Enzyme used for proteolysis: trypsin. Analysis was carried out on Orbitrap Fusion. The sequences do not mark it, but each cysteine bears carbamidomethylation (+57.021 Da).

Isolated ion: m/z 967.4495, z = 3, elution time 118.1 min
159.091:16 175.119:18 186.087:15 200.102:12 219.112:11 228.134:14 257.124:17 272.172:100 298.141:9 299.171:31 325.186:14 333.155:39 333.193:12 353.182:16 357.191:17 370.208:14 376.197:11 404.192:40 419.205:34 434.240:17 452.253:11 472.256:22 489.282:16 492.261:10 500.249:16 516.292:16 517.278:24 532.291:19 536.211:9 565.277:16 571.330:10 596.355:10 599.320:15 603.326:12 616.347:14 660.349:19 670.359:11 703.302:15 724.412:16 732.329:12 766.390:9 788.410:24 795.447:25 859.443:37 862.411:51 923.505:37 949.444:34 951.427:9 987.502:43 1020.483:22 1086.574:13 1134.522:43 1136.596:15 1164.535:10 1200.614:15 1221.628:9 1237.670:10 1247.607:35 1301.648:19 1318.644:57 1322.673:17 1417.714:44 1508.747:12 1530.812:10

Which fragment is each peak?
y1	175.119
y2	272.172
y3	419.205
y4	532.291
y5	660.349
y6	788.410
y7	859.443
y8	987.502
y9	1086.574
y10	1200.614
b3	357.191
y5-CH4SO	596.355
y6-CH4SO	724.412
y7-CH4SO	795.447
y8-CH4SO	923.505
y11-CH4SO	1237.670
b6-H2O	732.329
int VQA	299.171
int QQL	370.208
int WGYE	536.211
imm W	159.091

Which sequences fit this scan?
{"IWGYETPDGSFAQFTNVQAQQLM[Oxidation]PR": "90%"}